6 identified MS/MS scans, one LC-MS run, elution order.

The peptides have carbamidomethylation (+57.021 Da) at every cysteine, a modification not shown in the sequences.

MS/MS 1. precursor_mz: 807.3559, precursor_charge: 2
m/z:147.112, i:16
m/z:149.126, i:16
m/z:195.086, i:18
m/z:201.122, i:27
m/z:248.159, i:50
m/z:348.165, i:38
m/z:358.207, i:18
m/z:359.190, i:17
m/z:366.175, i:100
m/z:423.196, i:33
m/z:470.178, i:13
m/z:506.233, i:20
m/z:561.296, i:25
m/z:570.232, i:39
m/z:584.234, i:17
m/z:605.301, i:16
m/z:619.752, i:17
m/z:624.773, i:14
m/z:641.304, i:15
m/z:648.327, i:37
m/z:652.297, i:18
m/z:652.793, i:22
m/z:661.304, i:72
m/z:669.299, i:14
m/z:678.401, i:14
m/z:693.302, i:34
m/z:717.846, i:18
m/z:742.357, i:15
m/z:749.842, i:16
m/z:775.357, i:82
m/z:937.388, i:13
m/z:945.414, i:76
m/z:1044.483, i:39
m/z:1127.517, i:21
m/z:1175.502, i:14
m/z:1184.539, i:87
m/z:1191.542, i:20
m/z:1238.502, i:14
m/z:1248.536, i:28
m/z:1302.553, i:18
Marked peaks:
147.112 → y1
195.086 → internal HG
201.122 → a2
248.159 → y2
348.165 → b3-H2O
358.207 → y3-H2O
359.190 → y3-NH3
366.175 → b3
423.196 → b4
506.233 → b5-CH4SO
561.296 → y6
570.232 → b5
584.234 → b11 2+
605.301 → b6-CH4SO
619.752 → b12 2+
624.773 → y12 2+
641.304 → a6
648.327 → y7
661.304 → y13-CH4SO 2+
669.299 → b6
693.302 → y13 2+
717.846 → y14-CH4SO 2+
742.357 → b7-CH4SO
749.842 → y14 2+
775.357 → precursor-CH4SO 2+
945.414 → y9
1044.483 → y10
1127.517 → y11-CH4SO
1184.539 → y12-CH4SO
1238.502 → b12
1248.536 → y12
1302.553 → b13-CH4SO
Proposed peptide: DIHGM[+15.9949]VHCSGGAQTK
Probability: 0.99
Close rivals: n/a
Modifications: oxidation on M5
Share of listed intensity explained: 89%

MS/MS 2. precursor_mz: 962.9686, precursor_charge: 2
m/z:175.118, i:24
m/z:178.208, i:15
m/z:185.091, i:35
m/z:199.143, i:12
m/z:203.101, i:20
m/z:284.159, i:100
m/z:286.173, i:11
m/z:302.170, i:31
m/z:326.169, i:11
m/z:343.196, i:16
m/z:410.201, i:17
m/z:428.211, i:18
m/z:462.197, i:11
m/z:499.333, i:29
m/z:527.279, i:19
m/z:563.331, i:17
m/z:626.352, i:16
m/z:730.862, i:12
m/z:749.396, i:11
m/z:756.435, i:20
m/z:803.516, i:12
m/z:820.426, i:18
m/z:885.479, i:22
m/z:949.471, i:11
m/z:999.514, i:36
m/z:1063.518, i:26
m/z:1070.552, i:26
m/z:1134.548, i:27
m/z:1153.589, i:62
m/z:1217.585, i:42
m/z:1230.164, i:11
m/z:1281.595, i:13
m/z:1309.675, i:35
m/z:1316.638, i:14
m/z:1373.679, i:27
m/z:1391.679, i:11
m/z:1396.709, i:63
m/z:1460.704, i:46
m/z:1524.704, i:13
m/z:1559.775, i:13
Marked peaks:
175.118 → y1
185.091 → b2-H2O
203.101 → b2
284.159 → b3-H2O
286.173 → internal VVS
302.170 → b3
343.196 → internal VVSG
499.333 → y4-CH4SO
527.279 → b6-H2O
563.331 → y4
626.352 → b7-H2O
749.396 → y6
756.435 → y7-CH4SO
820.426 → y7
885.479 → y8-CH4SO
949.471 → y8
999.514 → y9-CH4SO
1063.518 → y9
1070.552 → y10-CH4SO
1134.548 → y10
1217.585 → y11-CH4SO
1281.595 → y11
1373.679 → y13-CH4SO
1460.704 → y14-CH4SO
1524.704 → y14
1559.775 → y15-CH4SO
Proposed peptide: TTVVSGVM[+15.9949]ANEAADLM[+15.9949]KR
Probability: 0.99
Close rivals: n/a
Modifications: oxidation on M8 and oxidation on M16
Share of listed intensity explained: 69%

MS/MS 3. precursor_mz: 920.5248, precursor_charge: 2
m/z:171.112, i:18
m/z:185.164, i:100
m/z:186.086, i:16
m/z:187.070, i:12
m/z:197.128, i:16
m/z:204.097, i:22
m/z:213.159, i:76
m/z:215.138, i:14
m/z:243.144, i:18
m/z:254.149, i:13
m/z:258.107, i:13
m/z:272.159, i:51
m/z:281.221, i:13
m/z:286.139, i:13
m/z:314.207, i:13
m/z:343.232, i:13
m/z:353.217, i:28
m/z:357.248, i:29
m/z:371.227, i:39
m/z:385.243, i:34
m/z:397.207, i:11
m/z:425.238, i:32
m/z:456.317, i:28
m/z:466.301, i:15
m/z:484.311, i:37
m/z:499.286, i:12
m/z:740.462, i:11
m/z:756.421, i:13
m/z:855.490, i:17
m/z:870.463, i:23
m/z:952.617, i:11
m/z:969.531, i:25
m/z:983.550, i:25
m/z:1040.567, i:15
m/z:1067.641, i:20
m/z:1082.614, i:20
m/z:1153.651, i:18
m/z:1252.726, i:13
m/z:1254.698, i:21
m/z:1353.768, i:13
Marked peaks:
171.112 → internal GL
185.164 → a2
186.086 → y2-H2O
187.070 → y2-NH3
197.128 → internal LT-H2O
204.097 → y2
213.159 → b2
215.138 → internal LT
243.144 → internal NK
254.149 → internal LTG-H2O
258.107 → y3-NH3
272.159 → internal LTG
314.207 → b3
343.232 → a4
353.217 → b4-H2O
371.227 → b4
385.243 → internal LTGL
456.317 → a5
466.301 → b5-H2O
484.311 → b5
952.617 → b9
1067.641 → b10
Proposed peptide: VLTGLINKIDKEAAVANA
Probability: 0.90
Close rivals: n/a
Modifications: none
Share of listed intensity explained: 65%

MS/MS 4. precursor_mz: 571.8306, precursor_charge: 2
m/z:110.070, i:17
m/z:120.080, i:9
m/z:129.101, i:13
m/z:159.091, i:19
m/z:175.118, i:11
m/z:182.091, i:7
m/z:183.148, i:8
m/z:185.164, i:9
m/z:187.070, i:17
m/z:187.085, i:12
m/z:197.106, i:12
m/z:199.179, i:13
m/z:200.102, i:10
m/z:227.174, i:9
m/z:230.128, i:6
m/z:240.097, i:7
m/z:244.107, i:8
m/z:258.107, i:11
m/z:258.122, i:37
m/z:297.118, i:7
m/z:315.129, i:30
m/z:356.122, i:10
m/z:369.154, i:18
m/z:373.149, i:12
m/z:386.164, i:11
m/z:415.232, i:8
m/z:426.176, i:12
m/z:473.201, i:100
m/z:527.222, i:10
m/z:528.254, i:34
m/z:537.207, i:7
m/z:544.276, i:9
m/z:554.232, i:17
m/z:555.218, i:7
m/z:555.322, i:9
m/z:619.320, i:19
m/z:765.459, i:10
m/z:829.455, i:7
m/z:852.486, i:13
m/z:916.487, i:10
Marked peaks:
175.118 → y1
199.179 → a2
227.174 → b2
415.232 → y7 2+
555.322 → y5-CH4SO
619.320 → y5
765.459 → y7-CH4SO
829.455 → y7
852.486 → y8-CH4SO
916.487 → y8
Proposed peptide: LLSPISLPM[+15.9949]R
Probability: 0.90
Close rivals: n/a
Modifications: oxidation on M9
Share of listed intensity explained: 18%

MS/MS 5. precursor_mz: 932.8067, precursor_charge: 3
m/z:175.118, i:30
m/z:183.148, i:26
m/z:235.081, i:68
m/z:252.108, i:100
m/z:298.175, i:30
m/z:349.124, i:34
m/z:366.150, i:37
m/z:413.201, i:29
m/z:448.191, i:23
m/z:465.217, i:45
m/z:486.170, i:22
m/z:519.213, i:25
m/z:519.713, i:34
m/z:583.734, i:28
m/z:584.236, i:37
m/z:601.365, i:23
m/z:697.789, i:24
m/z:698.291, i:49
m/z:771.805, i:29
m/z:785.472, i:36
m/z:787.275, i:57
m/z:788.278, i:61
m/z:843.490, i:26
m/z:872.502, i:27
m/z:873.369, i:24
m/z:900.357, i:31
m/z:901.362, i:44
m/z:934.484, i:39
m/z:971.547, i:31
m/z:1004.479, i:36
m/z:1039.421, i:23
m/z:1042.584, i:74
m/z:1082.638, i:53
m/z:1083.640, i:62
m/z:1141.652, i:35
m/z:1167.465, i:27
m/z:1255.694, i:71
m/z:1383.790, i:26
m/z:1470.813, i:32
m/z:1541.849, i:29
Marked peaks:
175.118 → y1
235.081 → b2-NH3
252.108 → b2
349.124 → b3-NH3
366.150 → b3
448.191 → b4-NH3
465.217 → b4
601.365 → y5
843.490 → y7
971.547 → y8
1042.584 → y9
1141.652 → y10
1255.694 → y11
1383.790 → y12
1470.813 → y13
1541.849 → y14
Proposed peptide: NHNVIFENSAEASKNVAQEIAELIR
Probability: 0.99
Close rivals: n/a
Modifications: none
Share of listed intensity explained: 45%

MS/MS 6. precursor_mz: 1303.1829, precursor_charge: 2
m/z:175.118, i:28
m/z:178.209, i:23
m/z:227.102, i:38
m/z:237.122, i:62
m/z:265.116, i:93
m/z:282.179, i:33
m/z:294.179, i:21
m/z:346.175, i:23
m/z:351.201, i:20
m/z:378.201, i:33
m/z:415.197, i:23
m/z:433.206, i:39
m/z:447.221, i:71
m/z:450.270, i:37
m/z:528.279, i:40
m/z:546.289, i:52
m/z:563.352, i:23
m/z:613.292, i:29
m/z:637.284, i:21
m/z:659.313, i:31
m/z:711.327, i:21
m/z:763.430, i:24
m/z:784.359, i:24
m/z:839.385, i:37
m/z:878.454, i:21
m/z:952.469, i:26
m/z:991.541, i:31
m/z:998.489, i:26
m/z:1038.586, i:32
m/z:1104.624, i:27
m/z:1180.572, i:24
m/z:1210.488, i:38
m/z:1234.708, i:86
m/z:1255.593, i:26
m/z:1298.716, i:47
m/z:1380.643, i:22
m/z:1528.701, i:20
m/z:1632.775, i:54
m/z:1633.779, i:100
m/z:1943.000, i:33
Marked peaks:
237.122 → a2
265.116 → b2
294.179 → y2
378.201 → b3
447.221 → b4-H2O
450.270 → y4
546.289 → b5-H2O
563.352 → y5
711.327 → internal PEIENQ
763.430 → y7
878.454 → y8
991.541 → y9
1104.624 → y10
1943.000 → y17
Proposed peptide: TYLSVVPEIENQQILDEALGVFK
Probability: 0.90
Close rivals: n/a
Modifications: none
Share of listed intensity explained: 38%
Further peaks fit a co-eluting peptide: GLDEESFDWCIEQTLFFGEER [z=2] - y1 175.118, y6 784.359, y8 998.489, y10 1255.593, y12 1528.701

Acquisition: This one is from Flavobacterium johnsoniae UW101. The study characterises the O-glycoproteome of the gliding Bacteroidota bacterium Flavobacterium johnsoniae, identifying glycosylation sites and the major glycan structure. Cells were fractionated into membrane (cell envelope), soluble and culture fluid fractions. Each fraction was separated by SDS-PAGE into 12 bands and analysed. Enzyme used for proteolysis: trypsin. Spectra from Orbitrap Fusion Lumos.